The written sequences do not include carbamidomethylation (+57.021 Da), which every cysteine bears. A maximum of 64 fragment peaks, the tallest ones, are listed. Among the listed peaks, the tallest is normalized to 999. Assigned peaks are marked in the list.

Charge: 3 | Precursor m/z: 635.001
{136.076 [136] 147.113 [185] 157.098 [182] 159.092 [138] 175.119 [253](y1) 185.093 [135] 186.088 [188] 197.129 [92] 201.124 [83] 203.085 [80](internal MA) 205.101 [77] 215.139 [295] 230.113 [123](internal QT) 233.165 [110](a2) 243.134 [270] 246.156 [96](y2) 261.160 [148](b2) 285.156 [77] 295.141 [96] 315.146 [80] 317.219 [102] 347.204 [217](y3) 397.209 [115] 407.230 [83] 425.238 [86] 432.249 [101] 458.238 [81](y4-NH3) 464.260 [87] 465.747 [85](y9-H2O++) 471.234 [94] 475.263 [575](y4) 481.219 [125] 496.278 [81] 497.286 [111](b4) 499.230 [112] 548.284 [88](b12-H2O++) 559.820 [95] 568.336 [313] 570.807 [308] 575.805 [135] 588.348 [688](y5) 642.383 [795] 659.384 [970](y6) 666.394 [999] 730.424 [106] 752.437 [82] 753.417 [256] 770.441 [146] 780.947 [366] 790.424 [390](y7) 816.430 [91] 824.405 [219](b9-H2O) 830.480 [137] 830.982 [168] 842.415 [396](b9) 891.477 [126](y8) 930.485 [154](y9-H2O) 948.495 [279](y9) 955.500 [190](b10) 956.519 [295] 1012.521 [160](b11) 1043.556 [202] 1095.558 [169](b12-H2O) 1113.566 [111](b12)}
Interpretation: FLVHGGSSGIGTMAIQTAR
Probability correct: 99%
Modified residues: none | Elemental formula: C82H135N25O25S | Share of listed intensity explained: 44% | Bond coverage: 12 of 18

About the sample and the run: The material is from Paracoccus denitrificans PD1222. The sample: strain: PD1222; material: cells; time: mid-exponential phase; extract: SDS lysate, tryptic peptides (SP3). Protease for the digest: trypsin. Data acquired on Q Exactive.